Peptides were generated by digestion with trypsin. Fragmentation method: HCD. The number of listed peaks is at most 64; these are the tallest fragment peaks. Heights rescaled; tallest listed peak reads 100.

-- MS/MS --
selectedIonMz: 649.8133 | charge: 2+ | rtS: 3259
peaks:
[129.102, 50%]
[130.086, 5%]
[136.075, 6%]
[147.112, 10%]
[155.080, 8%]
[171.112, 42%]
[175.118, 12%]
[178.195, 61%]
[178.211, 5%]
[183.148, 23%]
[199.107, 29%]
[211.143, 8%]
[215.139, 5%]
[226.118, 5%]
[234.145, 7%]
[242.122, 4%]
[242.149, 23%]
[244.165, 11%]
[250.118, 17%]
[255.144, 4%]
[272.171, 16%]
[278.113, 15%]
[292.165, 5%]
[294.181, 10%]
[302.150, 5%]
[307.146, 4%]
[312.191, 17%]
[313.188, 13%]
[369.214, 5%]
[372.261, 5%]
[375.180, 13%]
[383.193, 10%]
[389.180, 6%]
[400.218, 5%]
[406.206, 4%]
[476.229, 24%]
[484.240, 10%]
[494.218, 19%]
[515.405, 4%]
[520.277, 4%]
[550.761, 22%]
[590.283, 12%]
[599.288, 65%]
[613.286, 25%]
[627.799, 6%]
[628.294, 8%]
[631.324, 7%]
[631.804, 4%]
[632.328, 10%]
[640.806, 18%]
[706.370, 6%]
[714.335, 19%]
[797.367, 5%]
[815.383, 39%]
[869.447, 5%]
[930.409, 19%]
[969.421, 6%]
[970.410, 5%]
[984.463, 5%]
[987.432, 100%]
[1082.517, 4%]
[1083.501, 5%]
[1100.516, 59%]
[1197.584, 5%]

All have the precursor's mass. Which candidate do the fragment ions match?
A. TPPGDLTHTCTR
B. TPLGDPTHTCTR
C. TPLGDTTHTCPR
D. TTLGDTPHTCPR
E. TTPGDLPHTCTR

Option C. b and y ions matched in the spectrum: 6 for A, 13 for B, 17 for C, 7 for D and 4 for E.

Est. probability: 99%
Ions assigned:
171.112: a2
175.118: y1
183.148: internal PL-CO
199.107: b2
211.143: internal PL
255.144: y2-NH3
272.171: y2
294.181: b3-H2O
312.191: b3
369.214: b4
375.180: y3
383.193: internal PLGD
476.229: y4
484.240: b5
494.218: y9^2+
550.761: y10^2+
590.283: y11-H2O^2+
599.288: y11^2+
613.286: y5
640.806: prec-H2O^2+
714.335: y6
797.367: y7-H2O
815.383: y7
930.409: y8
969.421: y9-H2O
970.410: y9-NH3
987.432: y9
1100.516: y10